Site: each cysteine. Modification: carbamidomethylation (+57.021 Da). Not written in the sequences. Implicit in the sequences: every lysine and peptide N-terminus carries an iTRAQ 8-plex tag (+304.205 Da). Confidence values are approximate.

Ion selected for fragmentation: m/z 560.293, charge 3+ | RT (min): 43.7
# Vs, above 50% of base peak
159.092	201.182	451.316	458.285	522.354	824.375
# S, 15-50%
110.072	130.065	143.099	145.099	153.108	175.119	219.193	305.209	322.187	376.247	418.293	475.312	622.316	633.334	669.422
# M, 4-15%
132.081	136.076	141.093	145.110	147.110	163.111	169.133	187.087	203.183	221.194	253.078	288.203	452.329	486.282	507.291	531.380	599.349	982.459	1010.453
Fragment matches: 159.092 = immonium W, 376.247 = b_1, 451.316 = y_1, 507.291 = b_2, 522.354 = y_2, 622.316 = b_3, 669.422 = y_3, 824.375 = b_5, 982.459 = a_6, 1010.453 = b_6
Assignment: AMDSDWFAK, 0.99
Modifications: only the fixed ones; Chemical formula: C62[13C]14H115N17[15N]2O21S; Monoisotopic mass: 1677.8646 Da; Share of listed intensity explained: 41%; Bonds covered: 7 of 8; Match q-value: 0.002; Source protein: Trifunctional enzyme subunit beta, mitochondrial (C7M84_022086, A0A423U7W2); Order not shown by the fragments: S4-D5

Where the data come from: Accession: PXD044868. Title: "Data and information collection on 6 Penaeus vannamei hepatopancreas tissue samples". Biological source: Penaeus vannamei. Recorded for this sample: material: hepatopancreas; treatment: white spot syndrome virus infection; time: 12 h post infection. The digesting enzyme was trypsin. Measured on Q Exactive HF.